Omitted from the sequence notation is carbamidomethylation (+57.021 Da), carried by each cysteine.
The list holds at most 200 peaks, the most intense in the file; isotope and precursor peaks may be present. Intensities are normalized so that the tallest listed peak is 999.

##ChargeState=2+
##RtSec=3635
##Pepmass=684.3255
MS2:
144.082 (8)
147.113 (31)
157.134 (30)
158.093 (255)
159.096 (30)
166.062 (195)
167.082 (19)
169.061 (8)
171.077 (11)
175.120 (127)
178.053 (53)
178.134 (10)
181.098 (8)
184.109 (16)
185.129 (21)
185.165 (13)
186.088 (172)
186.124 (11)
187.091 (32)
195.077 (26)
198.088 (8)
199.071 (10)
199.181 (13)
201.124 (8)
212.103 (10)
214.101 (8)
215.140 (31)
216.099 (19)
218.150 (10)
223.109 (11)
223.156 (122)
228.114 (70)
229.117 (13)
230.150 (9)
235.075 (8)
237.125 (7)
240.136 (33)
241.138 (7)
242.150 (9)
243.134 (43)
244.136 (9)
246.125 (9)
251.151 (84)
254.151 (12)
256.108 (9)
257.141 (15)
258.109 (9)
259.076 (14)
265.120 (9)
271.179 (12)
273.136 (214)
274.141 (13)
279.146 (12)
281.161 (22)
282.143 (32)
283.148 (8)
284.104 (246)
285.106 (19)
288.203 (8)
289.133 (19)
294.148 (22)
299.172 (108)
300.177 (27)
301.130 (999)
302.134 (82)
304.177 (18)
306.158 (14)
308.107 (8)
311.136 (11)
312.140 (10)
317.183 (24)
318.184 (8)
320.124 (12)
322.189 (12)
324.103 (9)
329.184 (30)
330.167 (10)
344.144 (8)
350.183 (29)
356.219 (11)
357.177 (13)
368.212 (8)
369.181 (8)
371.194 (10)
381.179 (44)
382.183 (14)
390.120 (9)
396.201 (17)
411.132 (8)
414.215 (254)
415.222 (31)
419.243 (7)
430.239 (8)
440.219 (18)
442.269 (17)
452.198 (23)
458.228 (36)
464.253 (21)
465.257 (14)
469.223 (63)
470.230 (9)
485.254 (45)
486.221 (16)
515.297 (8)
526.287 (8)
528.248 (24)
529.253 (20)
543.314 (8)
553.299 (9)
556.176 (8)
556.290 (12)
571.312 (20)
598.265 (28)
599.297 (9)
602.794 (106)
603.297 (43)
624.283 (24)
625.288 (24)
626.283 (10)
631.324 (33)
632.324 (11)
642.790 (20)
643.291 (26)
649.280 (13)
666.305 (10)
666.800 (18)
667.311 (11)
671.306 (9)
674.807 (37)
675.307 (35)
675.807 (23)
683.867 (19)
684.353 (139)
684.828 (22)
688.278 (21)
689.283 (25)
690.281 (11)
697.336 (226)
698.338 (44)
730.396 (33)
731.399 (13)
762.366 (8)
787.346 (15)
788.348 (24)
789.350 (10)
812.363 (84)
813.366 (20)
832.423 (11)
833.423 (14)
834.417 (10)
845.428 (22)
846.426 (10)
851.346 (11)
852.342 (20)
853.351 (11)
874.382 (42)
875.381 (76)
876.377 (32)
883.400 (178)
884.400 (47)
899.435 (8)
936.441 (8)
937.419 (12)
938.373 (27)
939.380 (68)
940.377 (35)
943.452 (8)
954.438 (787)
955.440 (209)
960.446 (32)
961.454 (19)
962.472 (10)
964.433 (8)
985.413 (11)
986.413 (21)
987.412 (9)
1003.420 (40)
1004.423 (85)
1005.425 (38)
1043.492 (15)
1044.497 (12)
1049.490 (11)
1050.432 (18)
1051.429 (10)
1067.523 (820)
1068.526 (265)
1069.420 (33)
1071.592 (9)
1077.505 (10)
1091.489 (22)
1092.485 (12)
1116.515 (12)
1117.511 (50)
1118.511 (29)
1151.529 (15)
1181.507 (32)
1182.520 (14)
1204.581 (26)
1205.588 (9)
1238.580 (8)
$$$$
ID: YHIAADVEYMR - firm
Modified residues: none | Formula: C61H90N16O18S | Calculated monoisotopic mass: 1366.6340 Da | Precursor error: +1.8 ppm | Cleavages seen: 10 of 10 | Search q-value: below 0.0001 | Protein: Angiotensin-converting enzyme (B9X255) | Precursor neutral mass: 1366.636 Da
Peak identities:
301.130 → b2+
1067.523 → y9+
954.438 → y8+
1068.526 → y9+ 13C
158.093 → y1-NH3+
414.215 → b3+
697.336 → y5+
273.136 → a2+
955.440 → y8+ 13C
883.400 → y7+
175.120 → y1+
223.156 → int. HI-CO
602.794 → y10++
812.363 → y6+
251.151 → int. HI
302.134 → b2+ 13C
469.223 → y3+
884.400 → y7+ 13C
485.254 → b4+
698.338 → y5+ 13C
603.297 → y10++ 13C
415.222 → b3+ 13C
157.134 → int. IA-CO
159.096 → y1-NH3+ 13C
598.265 → y4+
1204.581 → y10+
452.198 → y3-NH3+
185.129 → int. IA
813.366 → y6+ 13C
289.133 → y2-NH3+
396.201 → b3-H2O+
306.158 → y2+
357.177 → int. AADV
274.141 → a2+ 13C
229.117 → int. VE
937.419 → y8-NH3+
556.290 → b5+
322.189 → int. HIA
371.194 → int. IAAD
258.109 → int. AAD
1205.588 → y10+ 13C
470.230 → y3+ 13C
201.124 → int. VE-CO
899.435 → b8+
344.144 → int. DVE
Likely interfering peptide: NALESYCFSM(ox)K, 2+, precursor 683.29. Ions: y1+ 147.113, b2+ 186.088, y2+ 294.148, b3+ 299.172, y3+ 381.179, y4+ 528.248, y5+ 688.278, y6+ 851.346, y7+ 938.373, b8+ 985.413

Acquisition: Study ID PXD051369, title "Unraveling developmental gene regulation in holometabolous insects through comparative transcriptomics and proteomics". Origin (species): Bombyx mori. The proteins were cleaved with trypsin. Instrument: Orbitrap Exploris 480; fragmentation: HCD.